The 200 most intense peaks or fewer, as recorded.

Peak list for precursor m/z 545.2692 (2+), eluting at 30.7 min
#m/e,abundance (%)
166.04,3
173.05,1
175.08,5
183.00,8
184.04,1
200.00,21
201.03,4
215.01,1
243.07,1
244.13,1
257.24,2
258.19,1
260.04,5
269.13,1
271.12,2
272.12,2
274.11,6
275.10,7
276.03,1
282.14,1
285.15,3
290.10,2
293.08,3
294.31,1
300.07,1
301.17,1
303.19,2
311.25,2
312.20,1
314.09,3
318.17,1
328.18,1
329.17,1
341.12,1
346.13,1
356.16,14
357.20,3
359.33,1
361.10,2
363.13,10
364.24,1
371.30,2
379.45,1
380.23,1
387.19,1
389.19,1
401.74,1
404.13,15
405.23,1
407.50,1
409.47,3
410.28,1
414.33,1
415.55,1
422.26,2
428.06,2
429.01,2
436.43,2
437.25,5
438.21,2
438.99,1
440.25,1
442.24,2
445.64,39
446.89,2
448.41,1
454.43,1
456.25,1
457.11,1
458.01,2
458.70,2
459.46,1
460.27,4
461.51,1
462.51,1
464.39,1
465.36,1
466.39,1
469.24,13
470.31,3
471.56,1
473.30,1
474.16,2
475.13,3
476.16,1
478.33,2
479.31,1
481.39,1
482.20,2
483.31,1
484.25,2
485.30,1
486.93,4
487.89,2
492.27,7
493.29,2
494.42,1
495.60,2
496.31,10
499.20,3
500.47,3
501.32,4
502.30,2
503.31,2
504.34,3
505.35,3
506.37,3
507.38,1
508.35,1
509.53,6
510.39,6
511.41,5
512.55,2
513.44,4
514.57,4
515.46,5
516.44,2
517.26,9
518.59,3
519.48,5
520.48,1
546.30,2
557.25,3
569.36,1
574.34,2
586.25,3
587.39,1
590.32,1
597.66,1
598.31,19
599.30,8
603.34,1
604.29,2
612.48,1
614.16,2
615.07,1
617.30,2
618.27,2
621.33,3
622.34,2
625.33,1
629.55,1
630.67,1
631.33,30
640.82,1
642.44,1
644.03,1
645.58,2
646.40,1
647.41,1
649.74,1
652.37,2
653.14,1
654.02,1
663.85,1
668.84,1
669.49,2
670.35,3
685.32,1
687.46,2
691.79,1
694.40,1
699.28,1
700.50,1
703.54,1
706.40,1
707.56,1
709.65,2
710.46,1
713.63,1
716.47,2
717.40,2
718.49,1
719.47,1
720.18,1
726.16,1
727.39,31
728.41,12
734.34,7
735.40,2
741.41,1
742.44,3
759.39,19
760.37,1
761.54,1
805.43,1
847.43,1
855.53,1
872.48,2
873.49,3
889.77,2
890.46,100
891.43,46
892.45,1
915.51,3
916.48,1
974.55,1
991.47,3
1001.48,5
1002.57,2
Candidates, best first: unassigned

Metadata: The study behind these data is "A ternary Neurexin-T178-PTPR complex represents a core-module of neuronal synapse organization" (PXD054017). The study's record names Mus musculus and Rattus norvegicus. The sample: material: brain membrane fraction; genotype: HA-NLGN1 knock-in; treatment: affinity purification with anti-HA-NLGN1; method: Orbitrap Elite, CID top10. For digestion, trypsin was used. Expect fragment mass errors of up to 0.5 m/z.